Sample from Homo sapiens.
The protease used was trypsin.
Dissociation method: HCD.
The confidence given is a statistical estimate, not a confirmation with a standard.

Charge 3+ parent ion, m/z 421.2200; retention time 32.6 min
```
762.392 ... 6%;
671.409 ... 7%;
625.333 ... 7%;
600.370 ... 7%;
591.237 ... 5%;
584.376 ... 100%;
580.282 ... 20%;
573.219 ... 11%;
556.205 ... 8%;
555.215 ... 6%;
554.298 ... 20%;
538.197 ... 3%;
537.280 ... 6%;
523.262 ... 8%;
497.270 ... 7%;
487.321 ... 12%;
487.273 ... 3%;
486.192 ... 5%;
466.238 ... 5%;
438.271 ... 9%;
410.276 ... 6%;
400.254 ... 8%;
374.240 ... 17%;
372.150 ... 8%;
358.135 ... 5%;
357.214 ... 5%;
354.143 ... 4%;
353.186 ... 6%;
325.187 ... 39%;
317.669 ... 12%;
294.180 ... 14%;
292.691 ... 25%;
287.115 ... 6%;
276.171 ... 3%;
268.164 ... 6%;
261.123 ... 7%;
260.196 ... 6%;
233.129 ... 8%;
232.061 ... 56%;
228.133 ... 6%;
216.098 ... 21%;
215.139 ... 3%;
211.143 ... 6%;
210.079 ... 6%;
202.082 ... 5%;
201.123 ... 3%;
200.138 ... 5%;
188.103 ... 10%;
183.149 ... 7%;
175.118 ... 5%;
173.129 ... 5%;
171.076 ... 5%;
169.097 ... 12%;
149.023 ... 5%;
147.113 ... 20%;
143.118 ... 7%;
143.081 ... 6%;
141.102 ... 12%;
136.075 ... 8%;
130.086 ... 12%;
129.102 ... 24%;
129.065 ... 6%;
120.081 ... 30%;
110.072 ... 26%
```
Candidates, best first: {"NTSSNSSPLNLK": 0.90}
Molecular formula: C51H88N16O21 | Monoisotopic mass: 1260.6310 Da | Error: +5.7 ppm | Protein: Protein Daple (CCDC88C, Q9P219) | Residues: 1578-1589 | Neutral mass: 1260.638 Da | Order not fixed by the main ion series: N1-T2, S3-S6
Ion assignments:
ion	m/z
y1-H2O	129.102
y1-NH3	130.086
y1	147.113
a2	188.103
b2	216.098
y2	260.196
y5²⁺	292.691
int PLN	325.187
y3-NH3	357.214
b4-H2O	372.150
y3	374.240
int PLNL	438.271
b5-H2O	486.192
y4	487.321
y5	584.376
b6	591.237
y6	671.409